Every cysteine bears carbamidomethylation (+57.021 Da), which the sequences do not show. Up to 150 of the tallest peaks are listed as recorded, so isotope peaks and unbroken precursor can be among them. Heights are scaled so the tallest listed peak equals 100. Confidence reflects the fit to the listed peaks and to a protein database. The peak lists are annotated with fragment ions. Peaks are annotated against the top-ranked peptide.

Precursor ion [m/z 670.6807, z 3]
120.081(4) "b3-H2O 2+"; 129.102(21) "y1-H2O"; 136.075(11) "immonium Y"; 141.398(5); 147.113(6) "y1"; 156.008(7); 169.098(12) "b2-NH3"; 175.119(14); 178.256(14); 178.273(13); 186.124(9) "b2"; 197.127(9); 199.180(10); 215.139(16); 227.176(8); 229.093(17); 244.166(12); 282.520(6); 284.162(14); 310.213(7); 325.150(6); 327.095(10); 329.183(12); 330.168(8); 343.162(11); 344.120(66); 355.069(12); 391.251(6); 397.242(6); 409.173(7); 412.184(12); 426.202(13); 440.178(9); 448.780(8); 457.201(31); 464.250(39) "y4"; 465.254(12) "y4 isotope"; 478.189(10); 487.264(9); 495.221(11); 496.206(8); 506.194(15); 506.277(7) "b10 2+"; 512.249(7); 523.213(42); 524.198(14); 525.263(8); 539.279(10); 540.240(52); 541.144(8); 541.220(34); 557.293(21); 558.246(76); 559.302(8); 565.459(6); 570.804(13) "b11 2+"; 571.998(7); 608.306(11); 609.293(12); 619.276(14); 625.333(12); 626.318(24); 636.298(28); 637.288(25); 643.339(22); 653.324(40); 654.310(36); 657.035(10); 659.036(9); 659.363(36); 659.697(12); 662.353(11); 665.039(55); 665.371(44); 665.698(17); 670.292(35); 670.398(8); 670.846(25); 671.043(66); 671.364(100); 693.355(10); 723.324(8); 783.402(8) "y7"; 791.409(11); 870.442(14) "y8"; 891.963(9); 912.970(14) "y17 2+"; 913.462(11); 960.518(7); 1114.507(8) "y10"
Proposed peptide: GKAGRVDLVDESGYVPGYK (prob. 0.90)
Modified residues: none
Mass error: -0.8 ppm
Explained intensity: 11%
Bonds covered: 7 of 18
Source protein: Tubulin polymerization-promoting protein (Tppp, Q7TQD2)
Residues: 187-205
Neutral mass: 2009.020 Da
Order not fixed by the main ion series: G1-K2, A3-V9, G13-V15, P16-Y18

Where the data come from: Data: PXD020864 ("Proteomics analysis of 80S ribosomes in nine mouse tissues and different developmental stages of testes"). Derived from Mus musculus. Experimental condition: material: brain; time: adult; extract: 80S ribosome (monosome) proteins. The digesting enzyme was trypsin. Acquisition: HCD on Orbitrap Fusion Lumos.